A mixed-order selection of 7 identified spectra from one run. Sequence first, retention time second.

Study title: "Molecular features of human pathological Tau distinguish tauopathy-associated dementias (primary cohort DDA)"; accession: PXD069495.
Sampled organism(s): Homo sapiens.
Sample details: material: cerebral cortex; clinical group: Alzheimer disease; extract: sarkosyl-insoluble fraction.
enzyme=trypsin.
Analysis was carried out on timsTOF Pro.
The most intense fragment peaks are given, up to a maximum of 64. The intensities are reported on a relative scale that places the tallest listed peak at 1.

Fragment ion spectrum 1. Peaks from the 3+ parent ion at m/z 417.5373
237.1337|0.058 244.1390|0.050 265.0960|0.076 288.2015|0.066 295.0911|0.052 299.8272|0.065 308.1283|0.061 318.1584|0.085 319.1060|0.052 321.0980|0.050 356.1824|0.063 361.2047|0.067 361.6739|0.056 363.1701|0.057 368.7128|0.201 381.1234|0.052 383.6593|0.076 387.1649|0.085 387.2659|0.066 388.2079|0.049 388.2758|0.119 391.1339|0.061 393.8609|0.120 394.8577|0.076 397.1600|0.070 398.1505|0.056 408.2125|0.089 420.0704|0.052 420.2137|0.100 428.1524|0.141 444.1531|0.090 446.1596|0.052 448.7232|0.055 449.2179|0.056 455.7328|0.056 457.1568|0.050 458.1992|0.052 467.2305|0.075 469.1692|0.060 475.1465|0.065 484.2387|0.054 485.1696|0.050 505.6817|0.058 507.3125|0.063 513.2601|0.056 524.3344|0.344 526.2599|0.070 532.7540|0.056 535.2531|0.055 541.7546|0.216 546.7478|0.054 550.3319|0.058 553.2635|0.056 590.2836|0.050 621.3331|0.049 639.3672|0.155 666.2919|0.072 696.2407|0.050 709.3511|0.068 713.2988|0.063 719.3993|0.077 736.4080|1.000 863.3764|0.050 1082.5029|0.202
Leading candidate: APDGC[Propionamide]PDHVLR [99%]
Annotation: 288.2015 = y2 | 387.2659 = y3 | 524.3344 = y4 | 639.3672 = y5 | 736.4080 = y6 | 368.7128 = y6^2+ | 455.7328 = y7^2+ | 484.2387 = y8^2+ | 1082.5029 = y9 | 541.7546 = y9^2+ | 590.2836 = y10^2+ | 507.3125 = y4-NH3 | 532.7540 = y9-H2O^2+ | 237.1337 = int HV | 444.1531 = int PDGC[Propionamide]
Elution time: 21.7 minutes

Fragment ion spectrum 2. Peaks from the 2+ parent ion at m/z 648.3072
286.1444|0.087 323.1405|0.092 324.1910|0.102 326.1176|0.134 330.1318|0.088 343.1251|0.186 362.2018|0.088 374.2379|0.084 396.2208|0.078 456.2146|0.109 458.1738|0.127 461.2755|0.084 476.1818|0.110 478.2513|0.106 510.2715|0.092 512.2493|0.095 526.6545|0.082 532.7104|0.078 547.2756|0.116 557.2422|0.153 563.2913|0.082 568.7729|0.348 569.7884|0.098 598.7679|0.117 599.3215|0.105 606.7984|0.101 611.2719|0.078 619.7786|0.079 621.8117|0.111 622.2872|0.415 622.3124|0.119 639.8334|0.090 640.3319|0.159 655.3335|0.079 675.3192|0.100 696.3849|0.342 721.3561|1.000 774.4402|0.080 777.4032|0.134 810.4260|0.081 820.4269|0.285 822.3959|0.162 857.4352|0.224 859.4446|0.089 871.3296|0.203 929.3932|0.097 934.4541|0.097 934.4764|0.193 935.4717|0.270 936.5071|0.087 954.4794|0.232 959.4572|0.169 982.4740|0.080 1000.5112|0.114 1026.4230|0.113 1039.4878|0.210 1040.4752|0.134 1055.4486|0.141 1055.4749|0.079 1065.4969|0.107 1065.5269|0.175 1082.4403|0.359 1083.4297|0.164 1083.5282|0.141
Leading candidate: ETMNVVMETNK [99%]
Annotation: 362.2018 = y3 | 622.2872 = y5 | 721.3561 = y6 | 820.4269 = y7 | 934.4764 = y8 | 1065.4969 = y9 | 476.1818 = b4 | 458.1738 = b4-H2O | 557.2422 = b5-H2O
Elution time: 33.7 minutes

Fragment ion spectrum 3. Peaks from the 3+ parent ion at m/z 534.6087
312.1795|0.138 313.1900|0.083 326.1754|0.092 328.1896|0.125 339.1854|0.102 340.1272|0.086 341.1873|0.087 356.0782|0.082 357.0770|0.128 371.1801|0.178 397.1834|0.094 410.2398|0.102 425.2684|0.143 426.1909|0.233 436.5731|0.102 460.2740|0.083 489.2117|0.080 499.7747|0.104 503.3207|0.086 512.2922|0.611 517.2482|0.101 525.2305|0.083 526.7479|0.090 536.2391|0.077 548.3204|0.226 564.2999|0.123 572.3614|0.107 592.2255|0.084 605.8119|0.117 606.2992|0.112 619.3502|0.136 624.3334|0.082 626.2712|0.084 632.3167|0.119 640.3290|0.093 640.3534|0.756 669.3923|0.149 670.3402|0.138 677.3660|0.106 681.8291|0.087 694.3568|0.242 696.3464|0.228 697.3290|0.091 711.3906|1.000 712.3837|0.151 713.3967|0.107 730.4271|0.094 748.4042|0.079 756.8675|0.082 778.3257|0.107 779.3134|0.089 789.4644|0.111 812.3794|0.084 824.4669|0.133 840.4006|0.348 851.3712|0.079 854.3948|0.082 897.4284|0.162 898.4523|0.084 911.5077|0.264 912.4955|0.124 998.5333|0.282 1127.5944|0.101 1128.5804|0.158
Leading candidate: VDLM[Oxidation]ESSIAQSIHR [99%]
Annotation: 312.1795 = y2 | 425.2684 = y3 | 512.2922 = y4 | 640.3534 = y5 | 711.3906 = y6 | 824.4669 = y7 | 911.5077 = y8 | 998.5333 = y9 | 499.7747 = y9^2+ | 1127.5944 = y10 | 564.2999 = y10^2+ | 694.3568 = y12^2+ | 328.1896 = b3 | 778.3257 = b7 | 898.4523 = b9-CH4SO | 313.1900 = int IAQ
Elution time: 45.1 minutes

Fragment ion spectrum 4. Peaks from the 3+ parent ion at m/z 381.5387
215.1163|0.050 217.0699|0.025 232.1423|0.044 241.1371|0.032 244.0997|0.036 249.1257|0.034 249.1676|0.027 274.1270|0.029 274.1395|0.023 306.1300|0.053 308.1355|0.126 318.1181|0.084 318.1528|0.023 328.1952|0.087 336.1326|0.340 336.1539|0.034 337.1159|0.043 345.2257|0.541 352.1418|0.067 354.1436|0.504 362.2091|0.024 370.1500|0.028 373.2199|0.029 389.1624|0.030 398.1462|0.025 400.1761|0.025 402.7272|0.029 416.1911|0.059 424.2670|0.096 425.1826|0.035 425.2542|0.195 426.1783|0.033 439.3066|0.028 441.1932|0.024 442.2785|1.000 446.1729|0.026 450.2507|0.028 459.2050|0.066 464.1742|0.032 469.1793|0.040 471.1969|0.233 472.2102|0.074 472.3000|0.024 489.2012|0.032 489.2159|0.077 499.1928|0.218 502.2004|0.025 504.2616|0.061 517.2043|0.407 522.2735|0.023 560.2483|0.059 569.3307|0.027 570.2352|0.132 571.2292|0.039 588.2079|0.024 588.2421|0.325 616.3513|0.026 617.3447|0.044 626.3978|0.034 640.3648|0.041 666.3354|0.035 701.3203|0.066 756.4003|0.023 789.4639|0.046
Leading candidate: ESHYALPLGR [99%]
Annotation: 232.1423 = y2 | 345.2257 = y3 | 442.2785 = y4 | 626.3978 = y6 | 789.4639 = y7 | 354.1436 = b3 | 517.2043 = b4 | 588.2421 = b5 | 701.3203 = b6 | 215.1163 = y2-NH3 | 328.1952 = y3-NH3 | 424.2670 = y4-H2O | 425.2542 = y4-NH3 | 336.1326 = b3-H2O | 499.1928 = b4-H2O | 570.2352 = b5-H2O | 560.2483 = a5
Elution time: 34.9 minutes

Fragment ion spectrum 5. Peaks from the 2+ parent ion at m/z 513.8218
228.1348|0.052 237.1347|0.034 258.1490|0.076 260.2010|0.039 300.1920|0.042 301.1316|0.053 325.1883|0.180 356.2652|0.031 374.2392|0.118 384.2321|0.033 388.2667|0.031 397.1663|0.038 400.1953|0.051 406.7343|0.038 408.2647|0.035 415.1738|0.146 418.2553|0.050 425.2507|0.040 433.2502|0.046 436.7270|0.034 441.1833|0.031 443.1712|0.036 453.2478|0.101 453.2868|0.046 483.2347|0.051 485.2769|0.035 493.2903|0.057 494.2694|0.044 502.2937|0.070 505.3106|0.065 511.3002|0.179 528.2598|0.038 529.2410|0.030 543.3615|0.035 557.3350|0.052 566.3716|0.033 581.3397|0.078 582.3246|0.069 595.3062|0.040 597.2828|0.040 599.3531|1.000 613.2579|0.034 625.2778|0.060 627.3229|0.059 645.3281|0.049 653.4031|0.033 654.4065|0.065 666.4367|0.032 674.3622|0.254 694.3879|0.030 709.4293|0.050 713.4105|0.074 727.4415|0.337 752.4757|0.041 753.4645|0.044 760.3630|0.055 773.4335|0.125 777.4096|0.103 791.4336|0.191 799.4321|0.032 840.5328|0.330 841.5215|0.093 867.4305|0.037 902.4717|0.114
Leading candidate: SVLKPQVQK [99%]
Annotation: 374.2392 = y3 | 502.2937 = y4 | 599.3531 = y5 | 727.4415 = y6 | 840.5328 = y7 | 300.1920 = b3 | 653.4031 = b6 | 752.4757 = b7 | 258.1490 = y2-NH3 | 485.2769 = y4-NH3 | 582.3246 = y5-NH3 | 505.3106 = prec-NH3^2+ | 228.1348 = int QV | 325.1883 = int PQV | 453.2478 = int PQVQ
Elution time: 10.0 minutes

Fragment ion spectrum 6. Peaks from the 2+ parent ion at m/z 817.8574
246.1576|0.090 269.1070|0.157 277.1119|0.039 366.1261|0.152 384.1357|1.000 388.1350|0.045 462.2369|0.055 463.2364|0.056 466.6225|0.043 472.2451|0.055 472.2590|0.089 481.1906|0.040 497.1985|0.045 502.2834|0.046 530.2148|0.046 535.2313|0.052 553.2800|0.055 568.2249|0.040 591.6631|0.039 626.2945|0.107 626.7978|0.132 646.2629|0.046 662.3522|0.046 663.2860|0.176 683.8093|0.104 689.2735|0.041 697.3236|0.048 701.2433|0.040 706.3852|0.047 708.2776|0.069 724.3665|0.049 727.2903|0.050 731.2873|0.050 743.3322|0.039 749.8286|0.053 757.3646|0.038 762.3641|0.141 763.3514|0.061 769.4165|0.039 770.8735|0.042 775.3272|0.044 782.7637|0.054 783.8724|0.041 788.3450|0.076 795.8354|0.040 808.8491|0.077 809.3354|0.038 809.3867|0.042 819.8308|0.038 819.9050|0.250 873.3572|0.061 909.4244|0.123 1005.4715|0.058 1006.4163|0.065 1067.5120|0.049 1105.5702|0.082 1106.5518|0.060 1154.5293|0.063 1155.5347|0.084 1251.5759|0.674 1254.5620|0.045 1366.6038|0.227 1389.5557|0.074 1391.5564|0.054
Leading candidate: HMDPSGTFVQC[Propionamide]DAR [99%]
Annotation: 246.1576 = y2 | 535.2313 = y4 | 663.2860 = y5 | 762.3641 = y6 | 909.4244 = y7 | 1067.5120 = y9 | 1154.5293 = y10 | 1251.5759 = y11 | 626.2945 = y11^2+ | 1366.6038 = y12 | 683.8093 = y12^2+ | 269.1070 = b2 | 384.1357 = b3 | 481.1906 = b4 | 568.2249 = b5 | 873.3572 = b8 | 1389.5557 = b12 | 646.2629 = y5-NH3 | 366.1261 = b3-H2O | 708.2776 = b7-H2O | 808.8491 = prec-H2O^2+ | 809.3354 = prec-NH3^2+ | 626.7978 = y11^2+ isotope | 1155.5347 = y10 isotope
Elution time: 32.0 minutes

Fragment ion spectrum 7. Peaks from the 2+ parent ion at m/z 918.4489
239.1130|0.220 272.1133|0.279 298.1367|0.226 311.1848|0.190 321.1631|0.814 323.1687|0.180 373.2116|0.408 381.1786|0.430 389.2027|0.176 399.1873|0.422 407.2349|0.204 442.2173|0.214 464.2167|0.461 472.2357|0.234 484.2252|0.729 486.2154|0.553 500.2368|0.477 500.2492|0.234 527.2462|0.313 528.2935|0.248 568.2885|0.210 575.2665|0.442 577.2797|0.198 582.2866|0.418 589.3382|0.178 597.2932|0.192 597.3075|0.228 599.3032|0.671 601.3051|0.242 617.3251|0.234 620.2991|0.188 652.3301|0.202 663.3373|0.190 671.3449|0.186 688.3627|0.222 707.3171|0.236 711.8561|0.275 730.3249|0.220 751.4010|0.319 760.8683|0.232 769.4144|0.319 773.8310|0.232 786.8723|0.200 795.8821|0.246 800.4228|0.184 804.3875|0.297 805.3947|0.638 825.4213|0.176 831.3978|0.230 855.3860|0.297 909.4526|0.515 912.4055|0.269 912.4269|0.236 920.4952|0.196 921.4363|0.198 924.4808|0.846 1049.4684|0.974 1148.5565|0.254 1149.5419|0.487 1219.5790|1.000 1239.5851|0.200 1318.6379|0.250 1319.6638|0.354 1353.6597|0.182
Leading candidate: LDSTTVAVHGEEIYC[Propionamide]K [99%]
Annotation: 321.1631 = y2 | 484.2252 = y3 | 597.3075 = y4 | 855.3860 = y6 | 912.4055 = y7 | 1049.4684 = y8 | 1148.5565 = y9 | 1219.5790 = y10 | 1318.6379 = y11 | 760.8683 = y13^2+ | 804.3875 = y14^2+ | 617.3251 = b6 | 688.3627 = b7 | 924.4808 = b9 | 1239.5851 = b12 | 620.2991 = b12^2+ | 795.8821 = y14-NH3^2+ | 298.1367 = b3-H2O | 399.1873 = b4-H2O | 500.2368 = b5-H2O | 599.3032 = b6-H2O | 769.4144 = b8-H2O | 909.4526 = prec-H2O^2+ | 373.2116 = int TTVA | 389.2027 = int STTV
Elution time: 42.6 minutes